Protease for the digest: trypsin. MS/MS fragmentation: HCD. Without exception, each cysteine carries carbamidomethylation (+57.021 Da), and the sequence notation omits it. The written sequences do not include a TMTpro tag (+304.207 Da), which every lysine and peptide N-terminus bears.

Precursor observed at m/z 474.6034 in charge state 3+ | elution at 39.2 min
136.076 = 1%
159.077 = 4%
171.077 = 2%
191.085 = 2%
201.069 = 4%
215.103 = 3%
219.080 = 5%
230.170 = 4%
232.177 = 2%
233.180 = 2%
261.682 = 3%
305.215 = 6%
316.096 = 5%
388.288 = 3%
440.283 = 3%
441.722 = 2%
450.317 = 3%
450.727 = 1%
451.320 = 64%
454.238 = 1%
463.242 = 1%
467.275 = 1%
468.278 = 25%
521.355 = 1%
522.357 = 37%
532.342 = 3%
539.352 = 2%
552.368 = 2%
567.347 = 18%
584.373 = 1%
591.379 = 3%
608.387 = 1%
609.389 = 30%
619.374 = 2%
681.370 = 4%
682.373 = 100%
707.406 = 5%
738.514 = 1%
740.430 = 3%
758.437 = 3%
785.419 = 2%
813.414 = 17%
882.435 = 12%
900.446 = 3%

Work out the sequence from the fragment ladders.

The precursor at m/z 474.6034, charge 3+, has a neutral mass of 1420.788 Da.

y ladder from the C-terminus, baseline water + proton = 19.018:
y1 451.320: +432.302 = K(+304.21)
y2 522.357: +71.037 = A
y3 609.389: +87.032 = S
y4 740.430: +131.041 = M
Intact peptide (MH+) less the final y ion: 681.37 = a stretch of undetermined residues

b series, reading in from the N-terminus, initial value a proton (1.007):
b1 468.278: +467.271 = Y with the terminal +304.21
b2 567.347: +99.069 = V
b3 682.373: +115.026 = D
b4 813.414: +131.041 = M
b5 900.446: +87.032 = S
MH+ minus water minus the last b ion: 503.34 = maybe A + K(+304.21); order not shown

The matched peptide is YVDMSAK, calculated mass 1420.788 Da.

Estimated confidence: 99%
Fragment assignments: 136.076 imm(Y), 159.077 internal-SA, 191.085 internal-MS-CO, 201.069 internal-MS-H2O, 215.103 internal-VD, 219.080 internal-MS, 261.682 y2²⁺, 305.215 intact tag, 440.283 a1, 451.320 y1, 468.278 b1, 522.357 y2, 539.352 a2, 567.347 b2, 591.379 y3-H2O, 609.389 y3, 682.373 b3, 740.430 y4, 785.419 a4, 813.414 b4, 882.435 b5-H2O, 900.446 b5